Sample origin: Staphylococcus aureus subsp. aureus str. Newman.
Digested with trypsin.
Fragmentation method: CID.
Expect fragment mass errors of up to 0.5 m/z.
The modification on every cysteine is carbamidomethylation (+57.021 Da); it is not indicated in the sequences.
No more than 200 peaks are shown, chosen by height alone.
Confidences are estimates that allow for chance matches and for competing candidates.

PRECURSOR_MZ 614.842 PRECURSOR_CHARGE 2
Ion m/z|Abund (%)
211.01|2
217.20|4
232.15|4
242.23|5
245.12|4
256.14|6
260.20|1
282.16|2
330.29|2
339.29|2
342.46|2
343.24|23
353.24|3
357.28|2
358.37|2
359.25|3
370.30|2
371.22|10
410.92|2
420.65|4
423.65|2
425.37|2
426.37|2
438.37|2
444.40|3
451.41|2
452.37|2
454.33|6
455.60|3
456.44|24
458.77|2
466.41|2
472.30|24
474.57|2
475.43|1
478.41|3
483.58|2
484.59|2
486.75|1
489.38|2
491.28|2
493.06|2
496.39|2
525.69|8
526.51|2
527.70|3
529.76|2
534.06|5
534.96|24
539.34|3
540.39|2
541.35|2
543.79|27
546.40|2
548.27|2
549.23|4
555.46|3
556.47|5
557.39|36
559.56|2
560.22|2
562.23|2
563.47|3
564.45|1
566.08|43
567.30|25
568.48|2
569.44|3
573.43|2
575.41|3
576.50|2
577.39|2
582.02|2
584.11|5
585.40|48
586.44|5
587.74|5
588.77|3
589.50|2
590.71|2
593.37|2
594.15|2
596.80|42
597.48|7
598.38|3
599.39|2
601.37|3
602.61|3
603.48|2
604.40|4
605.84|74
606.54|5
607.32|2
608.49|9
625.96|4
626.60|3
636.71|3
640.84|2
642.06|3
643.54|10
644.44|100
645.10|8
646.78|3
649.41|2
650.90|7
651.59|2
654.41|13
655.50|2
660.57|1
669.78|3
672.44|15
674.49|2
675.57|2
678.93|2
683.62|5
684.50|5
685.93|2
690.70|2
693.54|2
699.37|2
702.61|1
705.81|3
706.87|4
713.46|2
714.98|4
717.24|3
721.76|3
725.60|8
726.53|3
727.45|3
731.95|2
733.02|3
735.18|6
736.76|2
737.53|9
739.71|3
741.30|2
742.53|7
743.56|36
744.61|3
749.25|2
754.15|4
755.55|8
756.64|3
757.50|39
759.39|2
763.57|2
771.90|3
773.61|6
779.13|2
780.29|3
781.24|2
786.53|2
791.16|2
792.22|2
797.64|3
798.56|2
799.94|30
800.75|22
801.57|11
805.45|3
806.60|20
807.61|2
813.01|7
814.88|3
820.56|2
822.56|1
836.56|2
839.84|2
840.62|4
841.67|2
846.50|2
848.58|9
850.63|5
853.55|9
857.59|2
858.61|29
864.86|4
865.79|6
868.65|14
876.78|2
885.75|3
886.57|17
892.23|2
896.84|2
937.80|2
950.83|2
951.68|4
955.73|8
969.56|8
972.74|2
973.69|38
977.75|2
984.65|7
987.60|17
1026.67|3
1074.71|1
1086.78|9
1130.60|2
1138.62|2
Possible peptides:
1. AAIDTLSTLTGR(+10) (confident)
Chemical formula: C45[13C]6H91N11[15N]4O19
Calculated mass: 1227.6698 Da
From protein: UDP-N-acetylmuramoyl-tripeptide--D-alanyl-D-alanine ligase (murF, A0A0H3KHX6)
Location: 344-355
Organism: Staphylococcus aureus
Neutral mass: 1227.669 Da
Residues the ladder does not order: G11-R12
Fragment assignments: y_2 = 242.23 | y_3 = 343.24 | b_4-18 = 353.24 | b_4 = 371.22 | b_5-18 = 454.33 | y_4 = 456.44 | b_5 = 472.30 | y_10-18^2+ = 534.96 | y_10^2+ = 543.79 | y_5 = 557.39 | b_6 = 585.40 | b_6 isotope = 586.44 | parent-18^2+ = 605.84 | y_6 = 644.44 | b_7-18 = 654.41 | b_7-18 isotope = 655.50 | b_7 = 672.44 | b_8-18 = 755.55 | b_8-18 isotope = 756.64 | y_7 = 757.50 | y_8 = 858.61 | b_9-18 = 868.65 | b_9 = 886.57 | b_10-18 = 969.56 | y_9 = 973.69 | b_10 = 987.60 | b_11-18 = 1026.67 | y_10 = 1086.78